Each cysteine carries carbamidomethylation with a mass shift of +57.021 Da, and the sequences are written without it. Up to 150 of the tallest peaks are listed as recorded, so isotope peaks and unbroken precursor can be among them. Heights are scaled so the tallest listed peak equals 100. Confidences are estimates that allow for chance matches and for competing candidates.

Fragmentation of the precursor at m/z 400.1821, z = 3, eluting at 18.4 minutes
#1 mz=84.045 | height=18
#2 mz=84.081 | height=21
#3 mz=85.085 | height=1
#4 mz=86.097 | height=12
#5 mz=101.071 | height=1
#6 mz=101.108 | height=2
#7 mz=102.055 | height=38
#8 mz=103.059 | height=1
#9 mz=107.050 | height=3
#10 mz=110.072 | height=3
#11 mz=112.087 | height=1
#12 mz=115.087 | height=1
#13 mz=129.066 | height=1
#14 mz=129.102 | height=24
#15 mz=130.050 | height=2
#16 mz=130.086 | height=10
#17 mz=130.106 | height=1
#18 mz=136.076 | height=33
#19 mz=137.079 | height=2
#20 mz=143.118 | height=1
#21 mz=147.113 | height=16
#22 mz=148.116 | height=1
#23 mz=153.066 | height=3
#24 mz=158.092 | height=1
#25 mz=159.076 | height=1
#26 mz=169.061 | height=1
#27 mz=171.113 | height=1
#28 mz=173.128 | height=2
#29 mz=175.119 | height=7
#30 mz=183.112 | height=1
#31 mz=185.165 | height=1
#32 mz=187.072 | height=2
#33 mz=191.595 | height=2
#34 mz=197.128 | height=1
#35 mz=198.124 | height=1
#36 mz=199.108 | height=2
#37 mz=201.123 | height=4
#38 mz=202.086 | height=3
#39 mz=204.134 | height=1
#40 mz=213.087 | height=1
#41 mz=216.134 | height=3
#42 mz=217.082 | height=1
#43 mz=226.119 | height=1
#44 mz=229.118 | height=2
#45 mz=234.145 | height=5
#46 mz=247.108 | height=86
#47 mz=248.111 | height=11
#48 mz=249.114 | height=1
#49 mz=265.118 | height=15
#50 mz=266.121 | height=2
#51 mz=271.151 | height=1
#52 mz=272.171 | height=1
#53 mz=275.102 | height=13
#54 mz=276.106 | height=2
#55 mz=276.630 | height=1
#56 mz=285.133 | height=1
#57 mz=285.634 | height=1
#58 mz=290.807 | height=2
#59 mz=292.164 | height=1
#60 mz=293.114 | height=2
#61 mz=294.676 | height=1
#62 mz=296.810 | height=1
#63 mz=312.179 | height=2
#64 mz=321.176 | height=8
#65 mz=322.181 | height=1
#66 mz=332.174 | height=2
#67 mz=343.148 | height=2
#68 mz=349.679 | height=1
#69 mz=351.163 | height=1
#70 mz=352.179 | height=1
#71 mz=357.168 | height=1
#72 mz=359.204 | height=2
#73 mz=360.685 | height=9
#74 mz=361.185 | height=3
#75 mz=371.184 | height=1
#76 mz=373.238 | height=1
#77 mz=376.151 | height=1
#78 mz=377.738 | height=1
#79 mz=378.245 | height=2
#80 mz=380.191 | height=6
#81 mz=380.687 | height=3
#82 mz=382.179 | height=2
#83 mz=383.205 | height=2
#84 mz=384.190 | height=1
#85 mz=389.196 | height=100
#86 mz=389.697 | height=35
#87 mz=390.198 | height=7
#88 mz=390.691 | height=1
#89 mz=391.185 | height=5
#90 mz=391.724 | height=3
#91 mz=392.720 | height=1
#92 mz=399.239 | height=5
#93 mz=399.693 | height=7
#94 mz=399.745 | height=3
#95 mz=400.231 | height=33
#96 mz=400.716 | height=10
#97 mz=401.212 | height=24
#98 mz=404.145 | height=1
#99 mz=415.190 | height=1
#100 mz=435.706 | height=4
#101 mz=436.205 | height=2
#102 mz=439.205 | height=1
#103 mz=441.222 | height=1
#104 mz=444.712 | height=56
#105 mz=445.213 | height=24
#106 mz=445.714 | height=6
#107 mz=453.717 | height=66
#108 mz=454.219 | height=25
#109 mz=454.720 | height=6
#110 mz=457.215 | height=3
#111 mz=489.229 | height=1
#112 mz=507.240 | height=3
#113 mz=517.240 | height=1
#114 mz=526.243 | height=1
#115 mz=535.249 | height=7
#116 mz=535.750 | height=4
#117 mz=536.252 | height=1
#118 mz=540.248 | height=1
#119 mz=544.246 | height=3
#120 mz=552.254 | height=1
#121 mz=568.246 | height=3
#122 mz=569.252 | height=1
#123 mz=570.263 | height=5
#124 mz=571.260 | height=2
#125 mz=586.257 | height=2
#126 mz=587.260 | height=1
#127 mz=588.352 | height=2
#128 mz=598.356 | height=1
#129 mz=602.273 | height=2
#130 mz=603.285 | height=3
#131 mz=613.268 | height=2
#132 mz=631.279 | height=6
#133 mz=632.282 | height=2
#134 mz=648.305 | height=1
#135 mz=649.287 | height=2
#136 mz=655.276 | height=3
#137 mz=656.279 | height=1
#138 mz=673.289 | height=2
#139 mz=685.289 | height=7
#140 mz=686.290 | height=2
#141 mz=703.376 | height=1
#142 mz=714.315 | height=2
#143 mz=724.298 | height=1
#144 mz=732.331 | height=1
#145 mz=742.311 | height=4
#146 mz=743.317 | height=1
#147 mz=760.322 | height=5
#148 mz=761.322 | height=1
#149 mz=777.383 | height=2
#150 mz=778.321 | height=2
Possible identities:
1) EYEGGRGESSK | 0.99
Mods: none; Calculated mass: 1197.5262 Da; Intensity explained: 62%; Bonds covered: 9 of 10; Taxon: Homo sapiens; Measured neutral mass: 1197.524 Da; Order not fixed by the main ion series: G7-E8
Ions assigned:
ion	m/z
E-H2O immonium	84.045
K-NH3 immonium	84.081
K-NH3 immonium isotope	85.085
K immonium	101.108
a1+	102.055
a1+ isotope	103.059
R-NH3 immonium	112.087
y1-H2O+	129.102
y1-NH3+	130.086
y1-H2O+ isotope	130.106
Y immonium	136.076
Y immonium isotope	137.079
y1+	147.113
y1+ isotope	148.116
int EG-CO	159.076
int EG-H2O	169.061
int EG	187.072
y2-H2O+	216.134
int ES	217.082
y2+	234.145
a2+	265.118
a2+ isotope	266.121
int GGR	271.151
b2-H2O+	275.102
b2-H2O+ isotope	276.106
b2+	293.114
y3+	321.176
y3+ isotope	322.181
y6++	332.174
y10+++	357.168
y7++	360.685
y7++ isotope	361.185
y8-H2O++	380.191
y8++	389.196
y8++ isotope	389.697
y8++ 2nd isotope	390.198
b3-H2O+	404.145
y9-H2O++	444.712
y9-H2O++ isotope	445.213
y9-H2O++ 2nd isotope	445.714
y9++	453.717
y9++ isotope	454.219
y9++ 2nd isotope	454.720
y5-H2O+	489.229
y5+	507.240
y10-H2O++	526.243
y10++	535.249
y10++ isotope	535.750
y10++ 2nd isotope	536.252
y8+	777.383

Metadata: This one is from Homo sapiens. The sample: material: glioblastoma cell line cells. Fragmentation: HCD.